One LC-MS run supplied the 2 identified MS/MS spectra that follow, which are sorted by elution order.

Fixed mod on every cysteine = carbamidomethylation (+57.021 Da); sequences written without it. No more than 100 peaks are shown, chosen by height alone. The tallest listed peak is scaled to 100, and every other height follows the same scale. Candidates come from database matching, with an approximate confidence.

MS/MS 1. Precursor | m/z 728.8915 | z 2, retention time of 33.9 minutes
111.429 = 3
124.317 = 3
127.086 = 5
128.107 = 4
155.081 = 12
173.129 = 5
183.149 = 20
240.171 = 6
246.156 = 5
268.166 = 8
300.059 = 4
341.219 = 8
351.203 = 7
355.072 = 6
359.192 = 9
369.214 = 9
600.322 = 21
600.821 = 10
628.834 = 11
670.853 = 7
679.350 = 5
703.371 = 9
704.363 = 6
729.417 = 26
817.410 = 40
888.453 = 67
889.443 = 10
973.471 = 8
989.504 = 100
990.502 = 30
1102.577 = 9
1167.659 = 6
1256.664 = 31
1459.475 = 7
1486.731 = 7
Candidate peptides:
#1 VTGPITANSEQIAR: 99%
Mass error: +0.2 ppm; Backbone bonds with an ion: 9 of 13; Source protein: TOM1-like protein 2 (TOM1L2, Q6ZVM7); Residues whose order the peaks leave open: S9-I12, A13-R14
Fragment ions: y2 = 246.16; y6 = 703.37; y7 = 817.41; y8 = 888.45; y9 = 989.50; y10 = 1102.58; y11(2+) = 600.32; y12 = 1256.66; y12(2+) = 628.83; y13(2+) = 679.35; y13-NH3(2+) = 670.85; a2 = 173.13; internal GP-CO = 127.09; internal GP = 155.08; internal GPI = 268.17; internal TGPI = 369.21; y11(2+) 13C = 600.82; y9 13C = 990.50

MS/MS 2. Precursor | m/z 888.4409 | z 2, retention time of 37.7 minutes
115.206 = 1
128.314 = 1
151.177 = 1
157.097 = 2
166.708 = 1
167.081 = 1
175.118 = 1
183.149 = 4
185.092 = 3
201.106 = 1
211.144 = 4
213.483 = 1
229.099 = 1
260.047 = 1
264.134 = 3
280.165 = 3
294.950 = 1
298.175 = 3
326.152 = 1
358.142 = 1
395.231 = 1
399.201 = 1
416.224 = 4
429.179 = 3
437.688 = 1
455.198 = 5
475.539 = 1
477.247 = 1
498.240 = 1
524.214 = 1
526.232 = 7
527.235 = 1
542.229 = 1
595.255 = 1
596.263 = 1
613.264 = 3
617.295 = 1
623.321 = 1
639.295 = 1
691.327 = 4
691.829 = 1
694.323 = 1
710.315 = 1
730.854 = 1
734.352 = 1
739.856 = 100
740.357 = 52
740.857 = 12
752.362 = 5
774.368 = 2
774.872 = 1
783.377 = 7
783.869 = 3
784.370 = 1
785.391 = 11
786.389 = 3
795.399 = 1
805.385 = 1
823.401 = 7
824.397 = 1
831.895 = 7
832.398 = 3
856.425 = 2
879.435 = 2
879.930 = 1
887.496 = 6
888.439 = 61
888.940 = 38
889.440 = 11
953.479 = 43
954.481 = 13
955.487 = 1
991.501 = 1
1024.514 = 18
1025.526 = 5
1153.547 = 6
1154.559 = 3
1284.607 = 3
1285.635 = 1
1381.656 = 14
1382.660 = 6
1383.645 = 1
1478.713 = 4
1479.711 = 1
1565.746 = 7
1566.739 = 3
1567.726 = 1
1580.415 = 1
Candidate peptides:
#1 LPSPPMEAPAPASNPSGR: 99%
Mass error: +0.0 ppm; Backbone bonds with an ion: 13 of 17; Source protein: TOM1-like protein 2 (TOM1L2, Q6ZVM7); Residues whose order the peaks leave open: P11-A12, S13-N14, P15-G17
Fragment ions: y1 = 175.12; y4 = 416.22; y6 = 617.30; y8 = 785.39; y9 = 856.43; y10 = 953.48; y10(2+) = 477.25; y11 = 1024.51; y12 = 1153.55; y13 = 1284.61; y14 = 1381.66; y14(2+) = 691.33; y15 = 1478.71; y15(2+) = 739.86; y16 = 1565.75; y16(2+) = 783.38; y17(2+) = 831.90; b2 = 211.14; b3 = 298.18; b4 = 395.23; b6 = 623.32; b7 = 752.36; b8 = 823.40; b10 = 991.50; y4-NH3 = 399.20; y15-H2O(2+) = 730.85; y16-H2O(2+) = 774.37; b3-H2O = 280.17; b7-H2O = 734.35; b8-H2O = 805.39; a2 = 183.15; prec-H2O(2+) = 879.44; prec(2+) = 888.44; internal PS-CO = 157.10; internal PS-H2O = 167.08; internal PS = 185.09; internal PM-CO = 201.11; internal PM = 229.10; internal PPM = 326.15; internal PME = 358.14; internal PMEA = 429.18; internal PPME = 455.20; internal PPMEA = 526.23; internal PPMEA 13C = 527.24; y14(2+) 13C = 691.83; y15(2+) 13C = 740.36; y15(2+) 13C2 = 740.86; y16-H2O(2+) 13C = 774.87; y8 13C = 786.39; b8 13C = 824.40; y17(2+) 13C = 832.40; prec-H2O(2+) 13C = 879.93; prec(2+) 13C = 888.94; prec(2+) 13C2 = 889.44; y10 13C = 954.48; y10 13C2 = 955.49; y11 13C = 1025.53; y12 13C = 1154.56; y14 13C = 1382.66; y15 13C = 1479.71; y16 13C = 1566.74

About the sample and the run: Organism: Homo sapiens. Method used for fragmentation: HCD.